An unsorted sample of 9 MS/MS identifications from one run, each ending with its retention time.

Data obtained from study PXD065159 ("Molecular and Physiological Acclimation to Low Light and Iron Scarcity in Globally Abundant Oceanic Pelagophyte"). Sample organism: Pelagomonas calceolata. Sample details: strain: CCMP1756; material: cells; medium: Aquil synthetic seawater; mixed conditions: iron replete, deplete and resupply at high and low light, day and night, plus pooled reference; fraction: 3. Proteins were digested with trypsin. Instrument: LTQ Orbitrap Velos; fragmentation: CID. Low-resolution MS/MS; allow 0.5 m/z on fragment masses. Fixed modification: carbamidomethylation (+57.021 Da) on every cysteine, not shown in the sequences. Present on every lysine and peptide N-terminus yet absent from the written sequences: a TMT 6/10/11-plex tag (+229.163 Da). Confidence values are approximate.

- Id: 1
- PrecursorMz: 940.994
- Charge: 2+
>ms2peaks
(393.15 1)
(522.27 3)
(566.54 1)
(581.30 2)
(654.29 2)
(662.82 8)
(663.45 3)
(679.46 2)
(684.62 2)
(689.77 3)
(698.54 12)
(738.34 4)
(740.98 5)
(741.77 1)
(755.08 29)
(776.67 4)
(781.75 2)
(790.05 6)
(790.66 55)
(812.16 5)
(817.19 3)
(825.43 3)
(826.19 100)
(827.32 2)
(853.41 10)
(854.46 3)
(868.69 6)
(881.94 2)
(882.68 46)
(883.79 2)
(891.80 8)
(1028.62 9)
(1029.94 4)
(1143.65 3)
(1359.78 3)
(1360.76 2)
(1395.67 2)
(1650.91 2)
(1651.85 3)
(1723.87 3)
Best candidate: YESEDRSVEALAALV 99%
Fragment matches: 393.15: b1 | 522.27: b2 | 581.30: a3 | 662.82: b9++ | 698.54: b10++ | 738.34: b4 | 755.08: b11++ | 790.66: b12++ | 825.43: a5 | 826.19: b13++ | 853.41: b5 | 882.68: b14++ | 1028.62: y10 | 1143.65: y11 | 1359.78: y13 | 1360.76: y13 isotope | 1395.67: b10 | 1650.91: b13
RT (min): 68.6

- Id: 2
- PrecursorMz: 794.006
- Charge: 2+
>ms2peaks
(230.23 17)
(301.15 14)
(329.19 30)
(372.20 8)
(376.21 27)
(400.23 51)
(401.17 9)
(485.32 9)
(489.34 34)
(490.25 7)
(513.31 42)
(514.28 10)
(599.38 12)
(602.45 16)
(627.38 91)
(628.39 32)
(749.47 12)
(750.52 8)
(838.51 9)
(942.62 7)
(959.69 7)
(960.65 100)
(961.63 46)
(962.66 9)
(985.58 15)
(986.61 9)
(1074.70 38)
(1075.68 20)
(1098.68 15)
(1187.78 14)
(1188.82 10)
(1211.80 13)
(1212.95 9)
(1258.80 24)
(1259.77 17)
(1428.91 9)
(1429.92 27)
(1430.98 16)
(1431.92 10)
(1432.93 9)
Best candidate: VALNPNFILK 99%
Fragment matches: 301.15: a1 | 329.19: b1 | 372.20: a2 | 376.21: y1 | 400.23: b2 | 401.17: b2 isotope | 485.32: a3 | 489.34: y2 | 490.25: y2 isotope | 513.31: b3 | 514.28: b3 isotope | 599.38: a4 | 602.45: y3 | 627.38: b4 | 628.39: b4 isotope | 749.47: y4 | 838.51: b6 | 942.62: y6-H2O | 960.65: y6 | 961.63: y6 isotope | 985.58: b7 | 986.61: b7 isotope | 1074.70: y7 | 1075.68: y7 isotope | 1098.68: b8 | 1187.78: y8 | 1188.82: y8 isotope | 1211.80: b9 | 1212.95: b9 isotope | 1258.80: y9 | 1259.77: y9 isotope
RT (min): 64.1

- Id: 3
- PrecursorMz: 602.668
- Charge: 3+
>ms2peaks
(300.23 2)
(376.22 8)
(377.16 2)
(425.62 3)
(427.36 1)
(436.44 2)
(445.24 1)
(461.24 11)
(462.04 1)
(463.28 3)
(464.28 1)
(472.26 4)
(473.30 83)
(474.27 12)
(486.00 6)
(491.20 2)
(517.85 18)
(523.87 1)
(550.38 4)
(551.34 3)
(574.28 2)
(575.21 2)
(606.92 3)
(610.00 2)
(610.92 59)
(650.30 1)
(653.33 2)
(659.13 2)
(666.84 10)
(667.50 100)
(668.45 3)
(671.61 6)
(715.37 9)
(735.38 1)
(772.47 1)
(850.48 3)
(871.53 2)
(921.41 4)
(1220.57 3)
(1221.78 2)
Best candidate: M(ox)NPFDALDAIPK 99%
Fragment matches: 376.22: y1 | 461.24: b6++ | 463.28: a2 | 473.30: y2 | 474.27: y2 isotope | 491.20: b2 | 517.85: b7++ | 575.21: b8++ | 610.00: y9++ | 610.92: b9++ | 667.50: b10++ | 715.37: y11++ | 735.38: b4 | 772.47: y5 | 850.48: b5 | 921.41: b6 | 1220.57: b9
RT (min): 65.2

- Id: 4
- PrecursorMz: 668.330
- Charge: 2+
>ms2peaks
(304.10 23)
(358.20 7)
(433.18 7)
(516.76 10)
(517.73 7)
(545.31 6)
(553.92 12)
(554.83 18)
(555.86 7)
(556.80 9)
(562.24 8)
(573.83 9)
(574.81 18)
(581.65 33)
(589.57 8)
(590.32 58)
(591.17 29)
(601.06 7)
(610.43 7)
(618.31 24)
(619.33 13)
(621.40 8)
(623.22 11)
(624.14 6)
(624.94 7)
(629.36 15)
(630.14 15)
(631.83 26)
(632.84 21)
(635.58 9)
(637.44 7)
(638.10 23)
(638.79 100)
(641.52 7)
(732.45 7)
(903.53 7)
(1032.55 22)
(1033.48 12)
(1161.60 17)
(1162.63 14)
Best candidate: QMEREEER 99%
Fragment matches: 304.10: y2 | 358.20: b1 | 433.18: y3 | 516.76: b6++ | 545.31: y4-NH3 | 562.24: y4 | 581.65: b7++ | 590.32: a3 | 618.31: b3 | 619.33: b3 isotope | 903.53: b5 | 1032.55: b6 | 1033.48: b6 isotope | 1161.60: b7 | 1162.63: b7 isotope
RT (min): 14.5

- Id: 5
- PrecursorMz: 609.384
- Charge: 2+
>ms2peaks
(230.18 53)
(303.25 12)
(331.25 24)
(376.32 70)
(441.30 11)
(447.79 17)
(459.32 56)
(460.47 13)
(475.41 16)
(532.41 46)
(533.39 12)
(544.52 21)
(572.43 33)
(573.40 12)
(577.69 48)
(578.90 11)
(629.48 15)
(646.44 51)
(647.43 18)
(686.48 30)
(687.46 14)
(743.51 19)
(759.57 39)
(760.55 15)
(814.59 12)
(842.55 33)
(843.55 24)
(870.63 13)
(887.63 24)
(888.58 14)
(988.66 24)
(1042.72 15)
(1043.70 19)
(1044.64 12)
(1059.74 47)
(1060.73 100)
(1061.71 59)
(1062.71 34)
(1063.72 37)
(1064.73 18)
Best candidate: TQLNGVK 99%
Fragment matches: 303.25: a1 | 331.25: b1 | 376.32: y1 | 441.30: b2-H2O | 459.32: b2 | 460.47: b2 isotope | 475.41: y2 | 532.41: y3 | 533.39: y3 isotope | 544.52: a3 | 572.43: b3 | 573.40: b3 isotope | 629.48: y4-NH3 | 646.44: y4 | 647.43: y4 isotope | 686.48: b4 | 687.46: b4 isotope | 743.51: b5 | 759.57: y5 | 760.55: y5 isotope | 814.59: a6 | 842.55: b6 | 870.63: y6-NH3 | 887.63: y6 | 888.58: y6 isotope
RT (min): 38.5

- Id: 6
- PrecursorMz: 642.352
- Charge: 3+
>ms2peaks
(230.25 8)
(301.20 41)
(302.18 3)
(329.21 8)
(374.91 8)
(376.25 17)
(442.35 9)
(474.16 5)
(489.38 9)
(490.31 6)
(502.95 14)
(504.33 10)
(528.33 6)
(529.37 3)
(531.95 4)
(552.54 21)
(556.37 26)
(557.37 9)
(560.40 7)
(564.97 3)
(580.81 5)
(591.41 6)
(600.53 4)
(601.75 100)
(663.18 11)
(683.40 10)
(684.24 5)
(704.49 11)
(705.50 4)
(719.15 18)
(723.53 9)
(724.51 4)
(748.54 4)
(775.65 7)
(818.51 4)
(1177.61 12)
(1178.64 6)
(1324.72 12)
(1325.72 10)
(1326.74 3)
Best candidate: LFTINDEDFPQK 99%
Fragment matches: 301.20: y3++ | 374.91: y4++ | 376.25: y1 | 504.33: y2 | 531.95: b7++ | 591.41: b3 | 663.18: b9++ | 704.49: b4 | 705.50: b4 isotope | 748.54: y4 | 775.65: b11++ | 818.51: b5 | 1177.61: b8 | 1178.64: b8 isotope | 1324.72: b9 | 1325.72: b9 isotope
RT (min): 64.1

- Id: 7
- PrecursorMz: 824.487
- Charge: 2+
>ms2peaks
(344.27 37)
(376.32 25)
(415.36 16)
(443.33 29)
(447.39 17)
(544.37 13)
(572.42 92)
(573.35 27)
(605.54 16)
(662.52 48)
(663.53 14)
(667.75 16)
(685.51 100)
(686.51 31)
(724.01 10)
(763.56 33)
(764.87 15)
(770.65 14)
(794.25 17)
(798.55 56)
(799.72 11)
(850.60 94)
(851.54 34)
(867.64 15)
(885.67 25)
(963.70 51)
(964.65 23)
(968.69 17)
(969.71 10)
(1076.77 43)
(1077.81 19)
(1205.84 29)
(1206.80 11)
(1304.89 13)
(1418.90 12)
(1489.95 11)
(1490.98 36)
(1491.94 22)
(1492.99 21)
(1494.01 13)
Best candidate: NVELLSTGGTAK 99%
Fragment matches: 344.27: b1 | 376.32: y1 | 415.36: a2 | 443.33: b2 | 447.39: y2 | 544.37: a3 | 572.42: b3 | 573.35: b3 isotope | 605.54: y4 | 662.52: y5 | 663.53: y5 isotope | 685.51: b4 | 686.51: b4 isotope | 763.56: y6 | 770.65: a5 | 798.55: b5 | 799.72: b5 isotope | 850.60: y7 | 851.54: y7 isotope | 867.64: b6-H2O | 885.67: b6 | 963.70: y8 | 964.65: y8 isotope | 968.69: b7-H2O | 969.71: b7-H2O isotope | 1076.77: y9 | 1077.81: y9 isotope | 1205.84: y10 | 1206.80: y10 isotope | 1304.89: y11
RT (min): 49.5

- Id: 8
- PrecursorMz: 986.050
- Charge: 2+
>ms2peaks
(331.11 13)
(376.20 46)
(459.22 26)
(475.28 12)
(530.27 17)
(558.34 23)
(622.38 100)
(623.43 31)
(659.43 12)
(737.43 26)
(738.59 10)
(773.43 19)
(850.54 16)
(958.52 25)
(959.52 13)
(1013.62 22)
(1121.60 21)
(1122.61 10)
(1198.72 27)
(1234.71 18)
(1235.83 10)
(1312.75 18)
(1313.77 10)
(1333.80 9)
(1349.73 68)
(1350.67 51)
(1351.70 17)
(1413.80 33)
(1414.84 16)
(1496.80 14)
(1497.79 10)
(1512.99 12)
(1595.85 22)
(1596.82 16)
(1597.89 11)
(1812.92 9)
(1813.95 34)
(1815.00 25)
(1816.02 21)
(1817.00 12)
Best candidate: TQVTNGQYLDFVK 99%
Fragment matches: 331.11: b1 | 376.20: y1 | 459.22: b2 | 475.28: y2 | 530.27: a3 | 558.34: b3 | 622.38: y3 | 623.43: y3 isotope | 659.43: b4 | 737.43: y4 | 738.59: y4 isotope | 773.43: b5 | 850.54: y5 | 958.52: b7 | 959.52: b7 isotope | 1013.62: y6 | 1121.60: b8 | 1122.61: b8 isotope | 1198.72: y8 | 1234.71: b9 | 1235.83: b9 isotope | 1312.75: y9 | 1313.77: y9 isotope | 1349.73: b10 | 1350.67: b10 isotope | 1413.80: y10 | 1414.84: y10 isotope | 1496.80: b11 | 1497.79: b11 isotope | 1512.99: y11 | 1595.85: b12 | 1596.82: b12 isotope
RT (min): 57.4

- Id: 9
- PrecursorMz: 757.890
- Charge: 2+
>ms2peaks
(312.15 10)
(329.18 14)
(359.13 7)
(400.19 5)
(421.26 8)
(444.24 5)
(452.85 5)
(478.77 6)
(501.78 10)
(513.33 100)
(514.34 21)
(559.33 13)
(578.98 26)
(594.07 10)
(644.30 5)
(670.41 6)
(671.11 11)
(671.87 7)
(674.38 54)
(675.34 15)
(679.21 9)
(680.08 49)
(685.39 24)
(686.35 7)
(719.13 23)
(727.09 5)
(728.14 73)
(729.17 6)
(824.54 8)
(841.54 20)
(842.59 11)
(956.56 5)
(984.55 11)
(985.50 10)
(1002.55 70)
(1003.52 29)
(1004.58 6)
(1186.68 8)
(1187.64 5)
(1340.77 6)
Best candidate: EAEDRGDIAPGR 99%
Fragment matches: 312.15: y3-NH3 | 329.18: y3 | 359.13: b1 | 400.19: y4 | 421.26: y8++ | 444.24: b6++ | 478.77: y9++ | 501.78: b7++ | 513.33: y5 | 514.34: y5 isotope | 559.33: b3 | 578.98: y11++ | 594.07: b9++ | 671.11: b11++ | 674.38: b4 | 675.34: b4 isotope | 685.39: y7 | 686.35: y7 isotope | 824.54: y8-NH3 | 841.54: y8 | 842.59: y8 isotope | 956.56: y9 | 984.55: b7-H2O | 1002.55: b7 | 1003.52: b7 isotope | 1186.68: b9 | 1187.64: b9 isotope | 1340.77: b11
RT (min): 28.1